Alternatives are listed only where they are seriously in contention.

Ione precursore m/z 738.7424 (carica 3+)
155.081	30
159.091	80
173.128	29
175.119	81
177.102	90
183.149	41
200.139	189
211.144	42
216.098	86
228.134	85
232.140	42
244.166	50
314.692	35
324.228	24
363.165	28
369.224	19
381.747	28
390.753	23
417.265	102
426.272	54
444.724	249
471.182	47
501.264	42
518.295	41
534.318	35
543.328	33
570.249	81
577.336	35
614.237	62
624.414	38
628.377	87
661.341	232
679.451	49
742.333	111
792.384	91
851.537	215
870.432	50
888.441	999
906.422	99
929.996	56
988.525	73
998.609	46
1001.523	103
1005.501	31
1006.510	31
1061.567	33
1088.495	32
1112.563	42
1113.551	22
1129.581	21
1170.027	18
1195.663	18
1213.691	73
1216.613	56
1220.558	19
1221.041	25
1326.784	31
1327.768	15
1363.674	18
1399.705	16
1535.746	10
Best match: NIKPLLTAFSQLPGSENEKK (0.99)
Precursor error: -0.1 ppm | Share of listed intensity explained: 66% | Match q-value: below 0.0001 | Measured neutral mass: 2213.205 Da | Stretches of unproven order: N1-I2, P4-L6, P13-E16, N17-K20
Annotation: 518.295: y4; 888.441: y8; 444.724: y8++; 1001.523: y9 +L; 501.264: y9++; 1129.581: y10 +Q; 1216.613: y11 +S; 1363.674: y12 +F; 1535.746: y14 +TA; 929.996: y17++ +PLL; 228.134: b2 +NI; 679.451: b6; 390.753: b7++ +T; 851.537: b8 +A; 426.272: b8++; 998.609: b9 +F; 543.328: b10++ +S; 1213.691: b11 +Q; 1326.784: b12 +L; 870.432: y8-H2O; 1112.563: y10-NH3; 381.747: b7-H2O++; 417.265: b8-H2O++; 534.318: b10-H2O++; 1195.663: b11-H2O; 200.139: a2; 155.081: int(PG); 183.149: int(PL-CO); 211.144: int(PL); 216.098: int(SQ); 324.228: int(PLL); 363.165: int(FSQ); 614.237: int(PGSENE)

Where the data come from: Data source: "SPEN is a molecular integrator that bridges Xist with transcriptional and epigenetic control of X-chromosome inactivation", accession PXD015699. The sample was taken from Mus musculus. Recorded for this sample: material: nuclear extract; extract: GFP-trap immunoprecipitate. Enzyme: trypsin. MS/MS on Q Exactive HF-X, fragmentation by HCD.